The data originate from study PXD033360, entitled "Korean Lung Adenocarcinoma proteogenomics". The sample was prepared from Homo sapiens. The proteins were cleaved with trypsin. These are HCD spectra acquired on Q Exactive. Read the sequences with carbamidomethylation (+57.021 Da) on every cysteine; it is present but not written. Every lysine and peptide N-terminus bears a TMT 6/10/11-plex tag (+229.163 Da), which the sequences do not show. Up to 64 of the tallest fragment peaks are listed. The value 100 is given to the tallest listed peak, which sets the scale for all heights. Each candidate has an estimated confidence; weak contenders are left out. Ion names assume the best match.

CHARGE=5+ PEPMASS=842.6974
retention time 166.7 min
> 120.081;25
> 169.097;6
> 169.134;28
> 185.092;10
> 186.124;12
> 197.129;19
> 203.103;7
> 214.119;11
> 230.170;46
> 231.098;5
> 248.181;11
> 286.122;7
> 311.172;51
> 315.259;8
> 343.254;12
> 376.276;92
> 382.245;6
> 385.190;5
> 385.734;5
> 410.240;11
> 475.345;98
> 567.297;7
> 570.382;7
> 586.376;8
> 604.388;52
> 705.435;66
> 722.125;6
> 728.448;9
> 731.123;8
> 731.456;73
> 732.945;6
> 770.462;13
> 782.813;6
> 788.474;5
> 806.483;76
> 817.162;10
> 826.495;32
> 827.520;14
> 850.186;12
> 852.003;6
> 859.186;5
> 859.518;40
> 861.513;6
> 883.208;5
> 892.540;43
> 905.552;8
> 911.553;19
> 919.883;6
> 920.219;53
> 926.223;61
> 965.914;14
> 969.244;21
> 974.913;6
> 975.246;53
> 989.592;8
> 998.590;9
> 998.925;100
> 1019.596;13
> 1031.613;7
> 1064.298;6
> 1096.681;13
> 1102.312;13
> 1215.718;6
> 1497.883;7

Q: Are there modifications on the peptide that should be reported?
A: The answer is no.

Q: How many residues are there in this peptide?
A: Length: 35 residues.

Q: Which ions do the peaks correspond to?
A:
  120.081 immonium F
  169.097 internal AP
  169.134 internal VP-CO
  185.092 internal TT-H2O
  186.124 internal VN-CO
  197.129 internal VP
  203.103 internal TT
  214.119 internal VN
  230.170 whole tag
  231.098 internal ET
  286.122 internal PGM
  311.172 internal PVN
  315.259 a_1
  343.254 b_1
  376.276 y_1
  385.190 internal PGMV
  410.240 internal PVNV
  475.345 y_2
  570.382 b_4
  586.376 y_3-H2O
  604.388 y_3
  705.435 y_4
  728.448 b_6
  731.456 b_18^3+
  732.945 b_13^2+
  782.813 b_20^3+
  788.474 y_5-H2O
  806.483 y_5
  826.495 b_21^3+
  827.520 b_7
  859.518 b_22^3+
  861.513 b_16^2+
  892.540 b_23^3+
  905.552 y_6
  926.223 b_24^3+
  975.246 b_25^3+
  998.925 b_26^3+
  1019.596 y_7
  1064.298 b_28^3+
  1096.681 b_18^2+
  1102.312 b_29^3+
  1215.718 y_9
  1497.883 b_26^2+

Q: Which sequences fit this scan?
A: {"IGGIGTVPVGRVETGVLKPGMVVTFAPVNVTTEVK": "99%"}